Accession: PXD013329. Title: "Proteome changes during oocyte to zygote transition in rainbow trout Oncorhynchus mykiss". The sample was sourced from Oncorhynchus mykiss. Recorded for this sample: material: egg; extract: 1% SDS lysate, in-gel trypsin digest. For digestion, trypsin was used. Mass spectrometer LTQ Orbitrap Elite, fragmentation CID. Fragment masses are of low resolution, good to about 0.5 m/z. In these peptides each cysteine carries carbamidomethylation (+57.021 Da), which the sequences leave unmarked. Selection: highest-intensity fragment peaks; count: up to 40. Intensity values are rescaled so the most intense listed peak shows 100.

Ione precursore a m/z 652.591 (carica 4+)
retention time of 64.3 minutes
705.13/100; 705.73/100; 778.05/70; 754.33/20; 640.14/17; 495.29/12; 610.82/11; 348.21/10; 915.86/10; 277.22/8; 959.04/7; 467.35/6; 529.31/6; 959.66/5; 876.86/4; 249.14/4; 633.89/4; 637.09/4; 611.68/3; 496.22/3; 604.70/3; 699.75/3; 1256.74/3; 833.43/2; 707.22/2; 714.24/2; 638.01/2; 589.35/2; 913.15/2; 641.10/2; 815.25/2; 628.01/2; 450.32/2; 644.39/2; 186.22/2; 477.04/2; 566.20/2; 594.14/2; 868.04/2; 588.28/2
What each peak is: 1256.74 y12, 915.86 y17 2+, 959.04 y18 2+ +S, 640.14 y18 3+, 705.13 y20 3+ +PV, 778.05 y22 3+ +AF, 277.22 b2 +FE, 348.21 b3 +A, 495.29 b4 +F, 249.14 a2, 467.35 a4, 610.82 y17 3+ or b11-H2O 2+, 754.33 y21 3+ or y14 2+, 496.22 b4 isotope
Top candidate: FEAFPVSPPEHIAAAHIETFAVAR (90%)
Modified residues: none
Formula: C122H179N31O33
Monoisotopic mass: 2606.3282 Da
Intensity explained: 63%
Order not shown by the fragments: F1-E2, P5-V6, P8-I12, A13-R24